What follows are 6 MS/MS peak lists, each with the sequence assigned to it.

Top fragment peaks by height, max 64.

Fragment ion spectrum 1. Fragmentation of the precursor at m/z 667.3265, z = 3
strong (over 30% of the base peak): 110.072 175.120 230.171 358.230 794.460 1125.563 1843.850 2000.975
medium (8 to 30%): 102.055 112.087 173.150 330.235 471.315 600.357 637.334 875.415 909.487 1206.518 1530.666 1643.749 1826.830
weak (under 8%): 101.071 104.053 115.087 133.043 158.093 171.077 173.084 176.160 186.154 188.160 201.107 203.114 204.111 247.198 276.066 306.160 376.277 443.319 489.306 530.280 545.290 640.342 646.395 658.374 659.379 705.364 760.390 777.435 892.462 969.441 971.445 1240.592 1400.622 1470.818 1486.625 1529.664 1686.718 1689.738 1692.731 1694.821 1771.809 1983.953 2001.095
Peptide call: (+229.16)-QIEC(+57.02)DSEDMK(+229.16)MR
Estimated probability: 99%
Runners-up: none in contention
Mods: a TMT 6/10/11-plex tag on the N-terminus, carbamidomethylation on C4 and a TMT 6/10/11-plex tag on K10; Calculated mass: 1998.9579 Da; Explained intensity: 58%; Bond coverage: 9 of 11; Species: Homo sapiens
Peak labels: 175.120 y1, 306.160 y2, 794.460 y4, 909.487 y5, 1125.563 y7, 1240.592 y8, 1400.622 y9, 1529.664 y10, 358.230 b1, 471.315 b2, 600.357 b3, 760.390 b4, 875.415 b5, 1206.518 b8, 1694.821 b10, 158.093 y1-NH3, 646.395 y3-NH3, 777.435 y4-NH3, 892.462 y5-NH3, 330.235 a1, 443.319 a2, 276.066 internal-C(+57.02)D, 489.306 internal-MK(+229.16), 101.071 Imm-Q, 102.055 Imm-E, 104.053 Imm-M, 112.087 Imm-R-NH3, 133.043 Imm-C(cam), 230.171 intact tag, 1530.666 y10 isotope

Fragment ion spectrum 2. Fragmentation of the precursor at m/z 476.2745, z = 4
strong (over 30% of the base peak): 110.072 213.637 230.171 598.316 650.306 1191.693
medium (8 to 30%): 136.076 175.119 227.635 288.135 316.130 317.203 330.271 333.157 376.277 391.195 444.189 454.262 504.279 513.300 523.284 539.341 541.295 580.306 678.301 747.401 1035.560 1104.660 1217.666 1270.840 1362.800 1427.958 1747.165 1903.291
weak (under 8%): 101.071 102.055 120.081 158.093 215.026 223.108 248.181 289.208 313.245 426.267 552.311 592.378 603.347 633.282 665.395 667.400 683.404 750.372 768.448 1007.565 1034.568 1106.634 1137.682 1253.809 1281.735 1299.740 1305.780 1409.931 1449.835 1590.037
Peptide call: (+229.16)-SHSGLSK(+229.16)GSVLSER
Estimated probability: 99%
Runners-up: none in contention
Mods: a TMT 6/10/11-plex tag on the N-terminus and a TMT 6/10/11-plex tag on K7; Calculated mass: 1901.0736 Da; Explained intensity: 46%; Bond coverage: 11 of 13; Species: Homo sapiens
Peak labels: 175.119 y1, 391.195 y3, 504.279 y4, 603.347 y5, 747.401 y7, 1104.660 y8, 1191.693 y9, 317.203 b1, 454.262 b2, 227.635 b2 2+, 541.295 b3, 598.316 b4, 1299.740 b9, 158.093 y1-NH3, 523.284 b3-H2O, 580.306 b4-H2O, 1137.682 b7-H2O, 1281.735 b9-H2O, 289.208 a1, 426.267 a2, 513.300 a3, 102.055 Imm-E, 110.072 Imm-H, 230.171 intact tag

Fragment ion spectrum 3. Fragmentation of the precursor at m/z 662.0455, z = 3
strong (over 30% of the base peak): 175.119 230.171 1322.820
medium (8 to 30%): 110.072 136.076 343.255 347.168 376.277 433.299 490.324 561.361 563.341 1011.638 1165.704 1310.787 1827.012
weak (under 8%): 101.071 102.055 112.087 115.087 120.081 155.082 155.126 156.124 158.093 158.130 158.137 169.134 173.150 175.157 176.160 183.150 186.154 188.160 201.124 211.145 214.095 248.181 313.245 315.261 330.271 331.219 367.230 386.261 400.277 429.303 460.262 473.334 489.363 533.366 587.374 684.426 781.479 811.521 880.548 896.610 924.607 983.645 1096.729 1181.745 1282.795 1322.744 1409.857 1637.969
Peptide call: (+229.16)-HK(+229.16)SLSLGEVLDGDR
Estimated probability: 99%
Runners-up: none in contention
Mods: a TMT 6/10/11-plex tag on the N-terminus and a TMT 6/10/11-plex tag on K2; Calculated mass: 1983.1155 Da; Explained intensity: 42%; Bond coverage: 9 of 13; Species: Homo sapiens
Peak labels: 175.119 y1, 347.168 y3, 367.230 b1, 811.521 b3, 924.607 b4, 1011.638 b5, 1181.745 b7, 1310.787 b8, 1409.857 b9, 1637.969 b11, 158.093 y1-NH3, 896.610 a4, 983.645 a5, 1282.795 a8, 102.055 Imm-E, 110.072 Imm-H, 112.087 Imm-R-NH3, 230.171 intact tag

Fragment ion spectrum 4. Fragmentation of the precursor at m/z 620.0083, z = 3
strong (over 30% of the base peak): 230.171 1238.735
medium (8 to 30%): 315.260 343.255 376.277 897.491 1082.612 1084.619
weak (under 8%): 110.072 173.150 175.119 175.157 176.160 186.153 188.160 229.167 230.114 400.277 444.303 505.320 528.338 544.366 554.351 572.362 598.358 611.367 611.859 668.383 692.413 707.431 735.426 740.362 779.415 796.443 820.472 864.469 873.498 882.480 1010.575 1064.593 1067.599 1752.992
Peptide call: (+229.16)-RDAESIHQYLLQR
Estimated probability: 90%
Runners-up: none in contention
Mods: a TMT 6/10/11-plex tag on the N-terminus; Calculated mass: 1857.0060 Da; Explained intensity: 15%; Bond coverage: 3 of 12; Species: Homo sapiens
Peak labels: 175.119 y1, 692.413 y5, 820.472 y6, 110.072 Imm-H, 230.171 intact tag

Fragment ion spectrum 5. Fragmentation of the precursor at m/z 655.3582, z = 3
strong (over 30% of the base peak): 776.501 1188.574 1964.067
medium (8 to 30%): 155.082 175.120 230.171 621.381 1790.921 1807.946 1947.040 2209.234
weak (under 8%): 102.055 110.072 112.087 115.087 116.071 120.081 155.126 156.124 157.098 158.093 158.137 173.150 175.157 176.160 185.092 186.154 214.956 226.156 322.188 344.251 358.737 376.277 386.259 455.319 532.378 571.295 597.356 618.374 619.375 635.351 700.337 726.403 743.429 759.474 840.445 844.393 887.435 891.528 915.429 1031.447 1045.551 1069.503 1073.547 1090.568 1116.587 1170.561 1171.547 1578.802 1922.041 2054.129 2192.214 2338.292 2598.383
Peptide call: (+229.16)-REVENSEDPK(+229.16)FR
Estimated probability: 99%
Runners-up: none in contention
Mods: a TMT 6/10/11-plex tag on the N-terminus and a TMT 6/10/11-plex tag on K10; Calculated mass: 1963.0529 Da; Explained intensity: 63%; Bond coverage: 6 of 11; Species: Homo sapiens
Peak labels: 175.120 y1, 322.188 y2, 776.501 y4, 891.528 y5, 1578.802 y11, 743.429 b4, 1073.547 b7, 1188.574 b8, 158.093 y1-NH3, 759.474 y4-NH3, 1090.568 y7-NH3, 597.356 b3-NH3, 726.403 b4-NH3, 840.445 b5-NH3, 1170.561 b8-H2O, 1171.547 b8-NH3, 1045.551 a7, 1964.067 precursor, 455.319 internal-PK(+229.16), 102.055 Imm-E, 112.087 Imm-R-NH3, 120.081 Imm-F, 230.171 intact tag

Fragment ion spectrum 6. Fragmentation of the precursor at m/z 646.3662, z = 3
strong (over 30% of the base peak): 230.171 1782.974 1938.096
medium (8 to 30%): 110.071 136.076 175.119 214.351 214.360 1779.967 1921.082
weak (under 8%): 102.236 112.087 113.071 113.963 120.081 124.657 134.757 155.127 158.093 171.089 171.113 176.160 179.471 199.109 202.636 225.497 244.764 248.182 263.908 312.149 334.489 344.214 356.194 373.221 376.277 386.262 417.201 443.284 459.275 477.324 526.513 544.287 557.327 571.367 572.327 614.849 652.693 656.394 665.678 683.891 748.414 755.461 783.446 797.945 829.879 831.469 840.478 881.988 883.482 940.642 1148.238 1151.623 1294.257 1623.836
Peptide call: (+229.16)-NVESYTK(+229.16)LGNPTR
Estimated probability: 90%
Runners-up: none in contention
Mods: a TMT 6/10/11-plex tag on the N-terminus and a TMT 6/10/11-plex tag on K7; Calculated mass: 1936.0784 Da; Explained intensity: 22%; Bond coverage: 7 of 12; Species: Homo sapiens
Peak labels: 175.119 y1, 373.221 y3, 544.287 y5, 344.214 b1, 443.284 b2, 572.327 b3, 831.469 b11 2+, 881.988 b12 2+, 158.093 y1-NH3, 356.194 y3-NH3, 112.087 Imm-R-NH3, 136.076 Imm-Y, 230.171 intact tag

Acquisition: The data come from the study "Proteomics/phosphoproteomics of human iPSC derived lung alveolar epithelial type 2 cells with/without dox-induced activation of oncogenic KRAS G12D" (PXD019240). Source organism: Homo sapiens. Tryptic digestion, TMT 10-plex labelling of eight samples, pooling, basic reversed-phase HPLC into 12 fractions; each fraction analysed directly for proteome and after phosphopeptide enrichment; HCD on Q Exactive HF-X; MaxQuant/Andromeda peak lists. Digestion was done with trypsin. Spectrometer: Q Exactive HF-X. Peaks come from MaxQuant's processed lists, in which most multiply charged fragments are given as 1+.